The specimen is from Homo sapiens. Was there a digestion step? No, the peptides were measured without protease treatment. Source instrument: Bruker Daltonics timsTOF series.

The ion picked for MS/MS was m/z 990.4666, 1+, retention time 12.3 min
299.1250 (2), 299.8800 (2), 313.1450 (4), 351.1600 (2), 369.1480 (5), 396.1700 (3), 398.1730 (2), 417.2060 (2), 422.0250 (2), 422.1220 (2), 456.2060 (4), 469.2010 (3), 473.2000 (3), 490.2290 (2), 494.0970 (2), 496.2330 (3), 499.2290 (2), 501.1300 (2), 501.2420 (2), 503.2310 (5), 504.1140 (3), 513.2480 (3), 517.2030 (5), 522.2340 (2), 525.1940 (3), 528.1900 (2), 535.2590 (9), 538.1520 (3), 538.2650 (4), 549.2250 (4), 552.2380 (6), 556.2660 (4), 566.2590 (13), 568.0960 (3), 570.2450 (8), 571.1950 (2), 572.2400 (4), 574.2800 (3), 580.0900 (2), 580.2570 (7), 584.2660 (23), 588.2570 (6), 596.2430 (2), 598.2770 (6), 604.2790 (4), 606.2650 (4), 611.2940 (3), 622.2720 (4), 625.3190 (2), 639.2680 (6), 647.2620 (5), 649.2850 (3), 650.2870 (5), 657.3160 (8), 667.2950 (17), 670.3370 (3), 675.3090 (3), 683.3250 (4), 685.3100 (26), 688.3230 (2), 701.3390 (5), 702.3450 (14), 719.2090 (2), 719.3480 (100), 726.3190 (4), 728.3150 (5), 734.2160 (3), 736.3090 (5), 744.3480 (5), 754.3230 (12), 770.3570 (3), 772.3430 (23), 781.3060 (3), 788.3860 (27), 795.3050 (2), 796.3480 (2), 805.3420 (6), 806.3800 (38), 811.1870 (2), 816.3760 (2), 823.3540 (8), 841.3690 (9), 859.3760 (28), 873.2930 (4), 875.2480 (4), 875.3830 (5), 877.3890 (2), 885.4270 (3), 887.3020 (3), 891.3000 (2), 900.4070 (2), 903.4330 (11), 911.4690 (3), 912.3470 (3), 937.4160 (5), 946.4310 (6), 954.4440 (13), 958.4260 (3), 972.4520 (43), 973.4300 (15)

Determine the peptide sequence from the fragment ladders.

The precursor ion at m/z 990.4666 carries charge 1+, so its neutral mass is 989.459 Da.

From the C-terminus, the y series, with water plus one proton (19.018) as its origin:
y(n) 535.2590: +516.2412 = an unassigned stretch
y(n) 719.3480: +184.0890 = a gap that could be P + S
y(n) 806.3800: +87.0320 = S
y(n) 903.4330: +97.0530 = P
Last y -> MH+ (whole peptide): 87.03 = S

Reading from the N-terminal end, the b series starts at a proton (1.007):
b(n) 456.2060: +455.1987 = an unassigned stretch
b(n) 584.2660: +128.0600 = Q
b(n) 685.3100: +101.0440 = T
b(n) 772.3430: +87.0330 = S
b(n) 859.3760: +87.0330 = S
The gap from the last b ion to the whole peptide (MH+, less water) is 113.08, which corresponds to L/I

That gives SPS{184.0890}QTSSL; these steps do not settle the rest. L = Leu or Ile.

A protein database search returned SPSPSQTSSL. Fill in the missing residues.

Gap 184.0890 -> PS (184.085)
Calculated mass 989.467 Da; observed 989.459 Da.

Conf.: near certain, 99%
Peaks accounted for:
ion	m/z
internal-PSQ	313.1450
b5	456.2060
y5	535.2590
a6	556.2660
b6-H2O	566.2590
b6	584.2660
internal-PSQTSS	588.2570
internal-PSPSQT	598.2770
y6-H2O	604.2790
a7	657.3160
b7-H2O	667.2950
b7	685.3100
y7-H2O	701.3390
y7	719.3480
a8	744.3480
b8-H2O	754.3230
b8	772.3430
y8-H2O	788.3860
y8	806.3800
b9-H2O	841.3690
b9	859.3760
y9-H2O	885.4270
y9	903.4330
precursor-H2O	972.4520
precursor-NH3	973.4300